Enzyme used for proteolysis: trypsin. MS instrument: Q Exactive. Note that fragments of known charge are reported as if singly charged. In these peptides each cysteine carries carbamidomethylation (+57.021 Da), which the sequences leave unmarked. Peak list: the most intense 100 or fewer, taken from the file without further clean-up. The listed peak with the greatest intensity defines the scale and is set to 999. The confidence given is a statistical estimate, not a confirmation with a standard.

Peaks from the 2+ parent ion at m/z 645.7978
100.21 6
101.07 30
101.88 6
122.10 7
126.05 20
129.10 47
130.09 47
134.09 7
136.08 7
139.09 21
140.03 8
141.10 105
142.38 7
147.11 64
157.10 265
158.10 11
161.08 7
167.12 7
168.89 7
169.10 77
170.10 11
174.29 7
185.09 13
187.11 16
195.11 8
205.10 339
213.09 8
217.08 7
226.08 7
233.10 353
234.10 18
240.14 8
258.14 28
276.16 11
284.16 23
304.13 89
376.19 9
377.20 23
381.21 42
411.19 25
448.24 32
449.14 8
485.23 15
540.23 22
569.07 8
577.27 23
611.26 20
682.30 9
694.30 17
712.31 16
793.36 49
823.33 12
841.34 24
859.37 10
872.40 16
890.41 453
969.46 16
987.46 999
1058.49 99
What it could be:
* TMAPPSEEATEK, 0.99
Modifications: none
Precursor error: +0.1 ppm
Matched intensity: 89%
Cleavages seen: 8 of 11
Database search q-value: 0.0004
Observed mass: 1289.581 Da
Order not shown by the fragments: T1-M2, S6-E8
Peak identities:
y1	147.11
y2	276.16
y3	377.20
y4	448.24
y7	793.36
y8	890.41
y9	987.46
y10	1058.49
b2	233.10
b3	304.13
y1-H2O	129.10
y1-NH3	130.09
y2-H2O	258.14
y8-H2O	872.40
y9-H2O	969.46
y9-H2O++	485.23
a2	205.10
internal AP-CO	141.10
internal PS-CO	157.10
internal PP-CO	167.12
internal AP	169.10
internal PS	185.09
internal PP	195.11
internal SE	217.08
internal PPSEE	540.23
internal PPSEEA	611.26
internal PS-CO iso1	158.10
internal AP iso1	170.10
b2 iso1	234.10